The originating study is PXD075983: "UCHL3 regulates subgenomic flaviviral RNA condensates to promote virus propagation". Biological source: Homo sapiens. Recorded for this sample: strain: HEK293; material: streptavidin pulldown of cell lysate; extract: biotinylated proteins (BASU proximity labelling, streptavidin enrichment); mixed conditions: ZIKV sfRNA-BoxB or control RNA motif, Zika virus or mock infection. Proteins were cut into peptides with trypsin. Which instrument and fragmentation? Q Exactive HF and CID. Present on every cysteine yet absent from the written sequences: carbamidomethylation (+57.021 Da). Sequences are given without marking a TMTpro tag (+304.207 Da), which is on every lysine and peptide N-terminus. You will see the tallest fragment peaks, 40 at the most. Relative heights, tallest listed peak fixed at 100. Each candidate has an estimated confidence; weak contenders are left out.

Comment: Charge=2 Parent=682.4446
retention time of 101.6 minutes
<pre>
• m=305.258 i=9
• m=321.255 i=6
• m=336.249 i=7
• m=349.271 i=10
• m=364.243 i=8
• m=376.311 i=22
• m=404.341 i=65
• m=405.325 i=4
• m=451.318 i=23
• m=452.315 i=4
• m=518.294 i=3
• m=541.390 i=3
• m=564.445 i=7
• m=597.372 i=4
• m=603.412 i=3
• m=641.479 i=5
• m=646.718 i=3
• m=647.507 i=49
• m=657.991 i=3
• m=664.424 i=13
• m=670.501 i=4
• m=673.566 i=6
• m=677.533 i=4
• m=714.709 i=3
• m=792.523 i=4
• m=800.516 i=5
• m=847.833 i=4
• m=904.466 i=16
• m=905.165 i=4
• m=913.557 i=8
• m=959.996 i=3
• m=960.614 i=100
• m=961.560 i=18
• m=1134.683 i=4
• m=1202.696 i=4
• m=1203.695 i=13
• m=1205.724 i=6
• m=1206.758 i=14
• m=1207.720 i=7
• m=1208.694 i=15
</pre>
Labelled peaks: 451.318 y(1), 792.523 y(4), 960.614 y(6), 913.557 b(6), 452.315 y(1) 13C
Suggested sequence: VPADLLK - low, 55%